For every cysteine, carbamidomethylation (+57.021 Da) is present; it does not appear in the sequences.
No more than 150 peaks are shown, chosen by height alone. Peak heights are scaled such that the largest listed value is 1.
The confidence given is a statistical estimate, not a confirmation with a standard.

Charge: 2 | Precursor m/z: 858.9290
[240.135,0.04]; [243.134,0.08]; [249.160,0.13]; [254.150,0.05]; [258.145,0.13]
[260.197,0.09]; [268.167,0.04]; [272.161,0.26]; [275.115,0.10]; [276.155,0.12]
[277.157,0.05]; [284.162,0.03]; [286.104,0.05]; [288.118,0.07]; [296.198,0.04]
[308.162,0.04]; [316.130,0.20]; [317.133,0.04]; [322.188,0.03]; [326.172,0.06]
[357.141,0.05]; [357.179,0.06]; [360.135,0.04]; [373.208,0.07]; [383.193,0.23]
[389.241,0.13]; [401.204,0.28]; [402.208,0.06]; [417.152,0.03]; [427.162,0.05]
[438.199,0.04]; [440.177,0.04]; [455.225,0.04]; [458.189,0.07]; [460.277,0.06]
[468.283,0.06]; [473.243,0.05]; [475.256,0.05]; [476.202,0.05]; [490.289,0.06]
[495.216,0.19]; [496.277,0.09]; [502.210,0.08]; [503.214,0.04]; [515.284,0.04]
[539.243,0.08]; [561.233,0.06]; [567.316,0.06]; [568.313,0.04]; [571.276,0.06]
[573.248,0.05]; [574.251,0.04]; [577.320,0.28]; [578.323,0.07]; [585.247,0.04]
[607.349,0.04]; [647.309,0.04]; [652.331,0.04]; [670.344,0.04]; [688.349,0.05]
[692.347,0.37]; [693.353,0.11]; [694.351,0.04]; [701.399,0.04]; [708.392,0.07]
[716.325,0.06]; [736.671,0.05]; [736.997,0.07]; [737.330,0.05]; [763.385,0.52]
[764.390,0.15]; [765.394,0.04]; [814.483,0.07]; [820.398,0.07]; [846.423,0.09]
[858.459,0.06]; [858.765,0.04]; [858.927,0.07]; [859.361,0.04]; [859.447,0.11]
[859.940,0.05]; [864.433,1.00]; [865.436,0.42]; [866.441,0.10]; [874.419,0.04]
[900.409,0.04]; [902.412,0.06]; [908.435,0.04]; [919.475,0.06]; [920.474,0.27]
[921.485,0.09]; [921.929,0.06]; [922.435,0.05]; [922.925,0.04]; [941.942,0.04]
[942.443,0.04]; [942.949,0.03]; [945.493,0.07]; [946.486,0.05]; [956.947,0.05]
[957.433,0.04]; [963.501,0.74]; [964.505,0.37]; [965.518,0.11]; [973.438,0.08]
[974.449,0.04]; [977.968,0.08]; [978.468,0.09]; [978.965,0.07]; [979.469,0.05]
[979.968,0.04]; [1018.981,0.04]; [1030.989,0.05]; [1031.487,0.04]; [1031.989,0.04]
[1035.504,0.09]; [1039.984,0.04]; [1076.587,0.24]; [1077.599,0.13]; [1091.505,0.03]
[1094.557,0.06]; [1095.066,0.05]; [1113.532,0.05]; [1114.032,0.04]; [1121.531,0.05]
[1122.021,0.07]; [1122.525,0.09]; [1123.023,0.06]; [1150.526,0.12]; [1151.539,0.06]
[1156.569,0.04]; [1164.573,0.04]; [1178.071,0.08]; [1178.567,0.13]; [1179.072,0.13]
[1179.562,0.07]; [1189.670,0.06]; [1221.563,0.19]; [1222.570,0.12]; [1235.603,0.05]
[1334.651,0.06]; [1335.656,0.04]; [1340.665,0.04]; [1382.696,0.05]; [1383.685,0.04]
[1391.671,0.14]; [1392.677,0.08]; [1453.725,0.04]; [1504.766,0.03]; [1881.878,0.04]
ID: DPLGLADDPDTFAELK
P(correct): 90%
Mods: none
Formula: C76H117N17O28
Calculated mass: 1715.8254 Da
Backbone bonds with an ion: 12 of 15
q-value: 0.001
Observed mass: 1715.843 Da
Residues whose order the peaks leave open: D1-P2, P9-D10, L15-K16
Labelled peaks:
* 920.47 = y_8+
* 383.19 = b_4+
* 1221.56 = y_11+
* 1391.67 = y_13+
* 389.24 = y_3+
* 1150.53 = y_10+
* 1222.57 = y_11+ M+1
* 1035.50 = y_9+
* 260.20 = y_2+
* 496.28 = b_5+
* 921.49 = y_8+ M+1
* 1392.68 = y_13+ M+1
* 708.39 = y_6+
* 468.28 = a_5+
* 460.28 = y_4+
* 326.17 = b_3+
* 567.32 = b_6+
* 1151.54 = y_10+ M+1
* 1334.65 = y_12+
* 308.16 = b_3-H2O+
* 607.35 = y_5+
* 1335.66 = y_12+ M+1
* 1504.77 = y_14+

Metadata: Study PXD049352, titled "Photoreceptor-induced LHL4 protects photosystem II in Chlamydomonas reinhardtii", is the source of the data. Organism: Chlamydomonas reinhardtii. Protein cleavage by trypsin. Note that the instrument was Orbitrap Exploris 480.